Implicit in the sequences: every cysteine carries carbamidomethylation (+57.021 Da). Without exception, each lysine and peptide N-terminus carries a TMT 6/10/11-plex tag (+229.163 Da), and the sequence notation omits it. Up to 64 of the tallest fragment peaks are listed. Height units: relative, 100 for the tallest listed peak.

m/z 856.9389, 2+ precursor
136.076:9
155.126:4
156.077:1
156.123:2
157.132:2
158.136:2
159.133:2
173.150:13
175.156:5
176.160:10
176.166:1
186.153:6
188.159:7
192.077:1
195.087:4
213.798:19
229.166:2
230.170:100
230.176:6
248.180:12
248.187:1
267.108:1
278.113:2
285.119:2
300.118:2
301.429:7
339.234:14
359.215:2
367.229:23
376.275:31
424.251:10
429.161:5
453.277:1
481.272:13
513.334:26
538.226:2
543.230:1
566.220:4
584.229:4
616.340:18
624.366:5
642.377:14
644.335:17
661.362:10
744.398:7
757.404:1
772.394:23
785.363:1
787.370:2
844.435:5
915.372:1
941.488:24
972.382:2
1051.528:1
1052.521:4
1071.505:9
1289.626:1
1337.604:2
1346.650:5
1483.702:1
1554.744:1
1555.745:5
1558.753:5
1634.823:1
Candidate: HGGYQPSDEHK
ID confidence: 99%
Lower-ranked matches: none
Modified residues: only the fixed ones; Elemental formula: C69[13C]8H115N19[15N]2O23; Theoretical neutral mass: 1711.8684 Da; Share of listed intensity explained: 72%; Bonds covered: 10 of 10; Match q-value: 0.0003; Protein match: Creatine kinase B-type (Ckb, Q04447); Location: 97-107; Organism: Mus musculus; Measured neutral mass: 1711.863 Da; Order not shown by the fragments: none
Matched peaks:
136.076:9 immonium Y
155.126:4 n/a
156.077:1 n/a
156.123:2 n/a
157.132:2 n/a
158.136:2 n/a
159.133:2 n/a
173.150:13 n/a
175.156:5 n/a
176.160:10 n/a
176.166:1 n/a
186.153:6 n/a
188.159:7 n/a
192.077:1 n/a
195.087:4 n/a
213.798:19 n/a
229.166:2 n/a
230.170:100 intact tag
230.176:6 n/a
248.180:12 n/a
248.187:1 n/a
267.108:1 EH internal
278.113:2 GGY internal
285.119:2 n/a
300.118:2 PSD internal
301.429:7 n/a
339.234:14 a1
359.215:2 n/a
367.229:23 b1
376.275:31 y1
424.251:10 b2
429.161:5 PSDE internal
453.277:1 a3
481.272:13 b3
513.334:26 y2
538.226:2 n/a
543.230:1 n/a
566.220:4 PSDEH internal
584.229:4 n/a
616.340:18 a4
624.366:5 y3-H2O
642.377:14 y3
644.335:17 b4
661.362:10 n/a
744.398:7 a5
757.404:1 y4
772.394:23 b5
785.363:1 n/a
787.370:2 n/a
844.435:5 y5
915.372:1 n/a
941.488:24 y6
972.382:2 n/a
1051.528:1 y7-H2O
1052.521:4 y7-NH3
1071.505:9 b8
1289.626:1 y9
1337.604:2 b10
1346.650:5 y10
1483.702:1 n/a
1554.744:1 n/a
1555.745:5 n/a
1558.753:5 n/a
1634.823:1 n/a

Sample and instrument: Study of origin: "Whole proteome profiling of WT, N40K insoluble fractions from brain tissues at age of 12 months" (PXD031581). The sample comes from Mus musculus. Recorded for this sample: run type: fraction series; material: hippocampus; time: 12 months of age; extract: RIPA-insoluble fraction (8 M urea, 2% SDS); tmt mix: wild type and N40K transgenic; fraction: 29. Protease for the digest: trypsin. Recorded with HCD fragmentation (instrument: Q Exactive HF).